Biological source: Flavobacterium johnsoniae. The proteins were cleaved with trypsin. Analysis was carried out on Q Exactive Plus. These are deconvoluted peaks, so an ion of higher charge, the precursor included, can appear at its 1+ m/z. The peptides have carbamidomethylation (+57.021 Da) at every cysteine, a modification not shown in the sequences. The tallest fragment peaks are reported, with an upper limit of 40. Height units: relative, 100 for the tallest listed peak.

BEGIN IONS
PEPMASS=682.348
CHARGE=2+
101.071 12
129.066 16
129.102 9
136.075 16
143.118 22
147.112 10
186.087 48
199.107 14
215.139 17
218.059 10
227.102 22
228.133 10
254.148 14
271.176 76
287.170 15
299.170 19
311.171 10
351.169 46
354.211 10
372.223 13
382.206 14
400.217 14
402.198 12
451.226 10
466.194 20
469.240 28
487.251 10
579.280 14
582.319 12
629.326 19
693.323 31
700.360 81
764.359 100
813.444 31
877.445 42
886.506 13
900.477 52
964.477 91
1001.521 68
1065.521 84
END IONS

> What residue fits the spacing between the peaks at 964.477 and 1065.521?
Delta = 101.044; match: threonine (T) (residue mass 101.048).

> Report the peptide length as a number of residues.
14 amino acid residues.

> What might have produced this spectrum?
AGGLTSIANLDGM(ox)K
Confidence in the match: 0.99

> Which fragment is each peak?
147.112	y1
351.169	y3
466.194	y4
579.280	y5
693.323	y6
764.359	y7
877.445	y8
964.477	y9
1065.521	y10
129.066	b2
186.087	b3
299.170	b4
400.217	b5
487.251	b6
129.102	y1-H2O
287.170	y3-CH4SO
402.198	y4-CH4SO
629.326	y6-CH4SO
700.360	y7-CH4SO
813.444	y8-CH4SO
900.477	y9-CH4SO
1001.521	y10-CH4SO
382.206	b5-H2O
469.240	b6-H2O
582.319	b7-H2O
101.071	a2
271.176	a4
372.223	a5
215.139	internal LT
228.133	internal NL

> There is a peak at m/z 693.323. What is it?
The ion y6 gives the peak at m/z 693.323; it corresponds to the last 6 residues (NLDGMK), charge 1+.

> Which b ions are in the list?
b2, b3, b4, b5 and b6.